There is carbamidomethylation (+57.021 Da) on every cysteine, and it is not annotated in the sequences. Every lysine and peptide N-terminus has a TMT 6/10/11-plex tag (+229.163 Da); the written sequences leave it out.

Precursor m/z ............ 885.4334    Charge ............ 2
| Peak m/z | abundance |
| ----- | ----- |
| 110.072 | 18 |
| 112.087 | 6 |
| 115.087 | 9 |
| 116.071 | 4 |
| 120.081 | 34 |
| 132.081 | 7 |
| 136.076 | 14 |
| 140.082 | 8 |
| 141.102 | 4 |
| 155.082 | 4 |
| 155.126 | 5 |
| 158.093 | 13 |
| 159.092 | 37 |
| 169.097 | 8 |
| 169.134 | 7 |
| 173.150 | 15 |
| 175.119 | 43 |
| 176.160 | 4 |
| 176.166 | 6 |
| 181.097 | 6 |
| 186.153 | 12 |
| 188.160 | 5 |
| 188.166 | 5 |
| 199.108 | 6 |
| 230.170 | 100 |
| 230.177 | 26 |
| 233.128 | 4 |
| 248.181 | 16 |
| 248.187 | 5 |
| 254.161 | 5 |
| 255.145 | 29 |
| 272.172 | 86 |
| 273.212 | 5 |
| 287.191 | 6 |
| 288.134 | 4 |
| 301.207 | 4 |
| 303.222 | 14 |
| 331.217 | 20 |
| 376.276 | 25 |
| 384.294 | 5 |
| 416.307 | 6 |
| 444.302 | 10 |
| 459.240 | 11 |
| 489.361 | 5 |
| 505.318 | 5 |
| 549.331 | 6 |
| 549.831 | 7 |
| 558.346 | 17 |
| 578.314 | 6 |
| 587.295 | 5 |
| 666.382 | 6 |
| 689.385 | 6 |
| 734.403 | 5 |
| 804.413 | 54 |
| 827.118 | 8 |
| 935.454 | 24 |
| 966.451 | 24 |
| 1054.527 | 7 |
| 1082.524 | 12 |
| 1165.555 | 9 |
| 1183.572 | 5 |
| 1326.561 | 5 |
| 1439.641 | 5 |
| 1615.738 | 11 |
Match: TLNMDMFTWEPR, probability 99%
Mods: only the fixed ones
Elemental formula: C76[13C]4H121N18[15N]O22S2
Monoisotopic mass: 1768.8480 Da
Error: +2.4 ppm
Explained intensity: 65%
Bond coverage: 10 of 11
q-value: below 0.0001
Protein match: EGF-like repeat and discoidin I-like domain-containing protein 3 (EDIL3, O43854)
Residues: 343-354
Species: Homo sapiens
Precursor neutral mass: 1768.852 Da
Residues whose order the peaks leave open: W9-E10
Annotation:
175.12: y(1)+
272.17: y(2)+
587.30: y(4)+
966.45: y(7)+
1326.56: y(10)+
1439.64: y(11)+
331.22: b(1)+
444.30: b(2)+
558.35: b(3)+
689.39: b(4)+
804.41: b(5)+
935.45: b(6)+
1082.52: b(7)+
1183.57: b(8)+
158.09: y(1)-NH3+
254.16: y(2)-H2O+
255.15: y(2)-NH3+
1165.56: b(8)-H2O+
303.22: a(1)+
416.31: a(2)+
1054.53: a(7)+
288.13: int TW
112.09: imm(R-NH3)
120.08: imm(F)
159.09: imm(W)
230.17: cleaved tag

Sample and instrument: The sample was taken from Homo sapiens. The sample: run type: fraction series; material: cells; fraction: 6. Digestion protease: trypsin. Measured on Q Exactive HF (HCD).